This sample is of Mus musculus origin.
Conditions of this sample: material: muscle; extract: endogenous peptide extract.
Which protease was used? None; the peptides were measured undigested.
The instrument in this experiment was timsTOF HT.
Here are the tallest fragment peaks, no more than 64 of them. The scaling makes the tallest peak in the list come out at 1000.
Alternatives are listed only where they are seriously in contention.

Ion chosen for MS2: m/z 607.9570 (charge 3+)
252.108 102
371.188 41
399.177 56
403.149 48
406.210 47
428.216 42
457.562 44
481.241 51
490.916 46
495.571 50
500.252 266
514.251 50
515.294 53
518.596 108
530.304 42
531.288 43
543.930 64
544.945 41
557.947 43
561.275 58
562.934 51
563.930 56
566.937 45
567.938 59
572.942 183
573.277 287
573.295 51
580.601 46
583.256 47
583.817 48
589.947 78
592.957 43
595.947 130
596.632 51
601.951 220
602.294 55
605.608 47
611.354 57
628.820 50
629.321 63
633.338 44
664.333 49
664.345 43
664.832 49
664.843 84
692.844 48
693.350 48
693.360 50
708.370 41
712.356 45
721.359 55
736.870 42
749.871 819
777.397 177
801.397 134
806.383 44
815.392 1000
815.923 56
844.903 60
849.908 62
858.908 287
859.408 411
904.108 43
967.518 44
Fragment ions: 252.108 (b3), 399.177 (b4), 601.951 (parent-H2O 3+), 628.820 (b12 2+), 629.321 (b12 2+ iso1), 664.333 (b13 2+), 664.832 (b13 2+ iso1), 692.844 (b14 2+), 693.350 (b14 2+ iso1), 721.359 (b15 2+), 749.871 (b16 2+), 806.383 (b17-H2O 2+), 815.392 (b17 2+), 849.908 (b18-H2O 2+), 858.908 (b18 2+), 859.408 (b18 2+ iso1)
Sequence: GGHFGLKMRGSQAGGGMSS
Reliability: near certain
Other candidates: nothing close
Mods: none | Chemical formula: C74H120N26O24S2 | Mass error: +4.5 ppm | Matched intensity: 50% | Cleavages seen: 9 of 18 | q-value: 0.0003 | Protein: Seminal vesicle secretory protein 5 (Svs5, P30933) | Residues: 93-111 | Stretches of unproven order: G1-H3, G5-Q12